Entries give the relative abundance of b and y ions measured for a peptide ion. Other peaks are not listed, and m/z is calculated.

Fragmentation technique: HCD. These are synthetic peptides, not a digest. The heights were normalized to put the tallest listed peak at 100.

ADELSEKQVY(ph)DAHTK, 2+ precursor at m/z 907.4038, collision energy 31
187.071	42	b2
248.160	23	y2
316.114	98	b3
385.219	39	y3
429.198	15	b4
456.257	98	y4
516.230	17	b5
571.283	16	y5
585.271	19	y9++
693.308	70	y11++
749.851	59	y12++
783.827	61	b13++
814.313	76	y6
834.351	100	b14++
901.426	17	b8
913.382	64	y7
1000.495	18	b9
1169.535	65	y9
1298.578	13	y10
1358.551	48	b11
1385.610	46	y11

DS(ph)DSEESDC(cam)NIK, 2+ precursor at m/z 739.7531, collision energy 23
147.113	24	y1
260.197	8	y2
283.033	7	b2
374.240	9	y3
485.092	11	b4
534.270	14	y4
614.134	11	b5
649.297	30	y5
736.329	100	y6
743.177	17	b6
865.372	79	y7
994.415	33	y8
1081.447	34	y9
1196.474	9	y10
1332.393	7	b11

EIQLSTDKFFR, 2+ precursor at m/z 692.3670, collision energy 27
175.119	11	y1
243.134	15	b2
322.187	7	y2
371.193	57	b3
450.732	6	y7++
469.256	13	y3
484.277	11	b4
507.274	15	y8++
571.309	80	b5
597.351	30	y4
627.846	20	y10++
712.378	13	y5
787.383	4	b7
813.425	31	y6
900.457	100	y7
1013.541	63	y8
1062.547	2	b9
1141.600	33	y9
1209.615	2	b10

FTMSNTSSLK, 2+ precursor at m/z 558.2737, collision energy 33
147.113	7	y1
249.123	37	b2
260.197	5	y2
347.229	9	y3
434.261	9	y4
484.740	1	y9++
535.309	10	y5
649.352	17	y6
736.384	72	y7
867.424	100	y8
968.472	32	y9

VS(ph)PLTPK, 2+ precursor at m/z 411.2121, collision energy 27
147.113	9	y1
244.166	88	y2
267.074	44	b2
278.179	20	y5++
345.213	35	y3
458.297	23	y4
555.350	100	y5
722.348	19	y6

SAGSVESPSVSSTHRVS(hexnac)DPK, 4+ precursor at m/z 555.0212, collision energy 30
147.113	6	y1
159.076	20	b2
216.098	9	b3
244.166	100	y2
303.130	9	b4
402.198	4	b5
533.937	3	y13+++
618.273	1	b7
735.353	4	b15++
904.473	1	y6
1469.698	2	b15

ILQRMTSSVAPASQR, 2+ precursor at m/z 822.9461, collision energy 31
175.119	56	y1
227.175	6	b2
355.234	8	b3
390.210	10	y3
511.335	22	b4
558.299	52	y5
629.337	33	y6
645.833	20	y12++
728.405	16	y7
815.437	34	y8
902.469	26	y9
1003.517	38	y10
1016.556	31	b9
1087.593	100	b10
1134.557	57	y11
1255.683	20	b12
1342.715	15	b13
1470.773	31	b14

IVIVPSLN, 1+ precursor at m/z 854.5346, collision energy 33
133.061	3	y1
213.160	67	b2
246.145	18	y2
326.244	61	b3
333.177	7	y3
425.312	6	b4
430.230	100	y4
529.298	16	y5

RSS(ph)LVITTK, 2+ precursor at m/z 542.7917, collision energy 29
147.113	87	y1
244.140	22	b2
248.160	100	y2
349.208	94	y3
411.139	6	b3
419.215	8	b7++
462.292	44	y4
561.361	14	y5
623.291	98	b5
674.445	29	y6
736.375	84	b6
837.423	8	b7
928.475	5	y8
938.471	12	b8